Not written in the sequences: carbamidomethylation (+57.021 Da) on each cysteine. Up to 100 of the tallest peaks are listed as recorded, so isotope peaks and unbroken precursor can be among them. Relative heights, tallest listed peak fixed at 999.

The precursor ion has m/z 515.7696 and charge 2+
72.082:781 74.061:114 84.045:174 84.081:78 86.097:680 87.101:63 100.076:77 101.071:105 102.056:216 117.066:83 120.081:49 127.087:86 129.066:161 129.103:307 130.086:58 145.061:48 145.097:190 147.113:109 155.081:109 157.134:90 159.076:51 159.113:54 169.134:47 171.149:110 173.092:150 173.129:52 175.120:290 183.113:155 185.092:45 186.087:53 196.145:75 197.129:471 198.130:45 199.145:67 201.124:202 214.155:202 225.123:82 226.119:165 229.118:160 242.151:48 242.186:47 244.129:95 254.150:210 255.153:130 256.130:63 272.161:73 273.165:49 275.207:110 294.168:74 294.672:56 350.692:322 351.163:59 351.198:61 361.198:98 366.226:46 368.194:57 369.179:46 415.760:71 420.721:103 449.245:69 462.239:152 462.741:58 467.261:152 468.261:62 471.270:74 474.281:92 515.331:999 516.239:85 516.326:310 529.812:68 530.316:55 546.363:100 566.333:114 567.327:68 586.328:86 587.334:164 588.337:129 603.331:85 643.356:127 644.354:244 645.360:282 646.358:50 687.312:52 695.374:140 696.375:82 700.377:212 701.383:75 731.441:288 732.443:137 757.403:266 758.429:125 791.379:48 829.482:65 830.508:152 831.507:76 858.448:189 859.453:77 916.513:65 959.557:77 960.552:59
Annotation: {"175.120": "y1 +R", "361.198": "y2 +W", "474.281": "y3 +I", "603.331": "y4 +E", "700.377": "y5 +P", "350.692": "y5²⁺", "757.403": "y6 +G", "858.448": "y7 +T", "173.092": "b2 +AT", "420.721": "y7-H2O²⁺", "155.081": "b2-H2O", "256.130": "b3-H2O", "145.097": "a2", "74.061": "imm(T)", "84.045": "imm(E-H2O)", "86.097": "imm(L/I)", "102.056": "imm(E)", "87.101": "imm(L/I) isotope", "701.383": "y5 isotope", "859.453": "y7 isotope"}
Top candidate: ATTGPEIWR - high
Theoretical neutral mass: 1029.5243 Da | Explained intensity: 26% | Protein: Cystathionine beta-synthase (cysM, Q0RSK9) | Taxon: Frankia alni | Precursor neutral mass: 1029.525 Da | Residues the ladder does not order: A1-T2

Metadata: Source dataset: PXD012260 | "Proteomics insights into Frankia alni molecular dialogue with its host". The sample was prepared from Frankia alni ACN14a. For digestion, trypsin was used. Instrument | Q Exactive.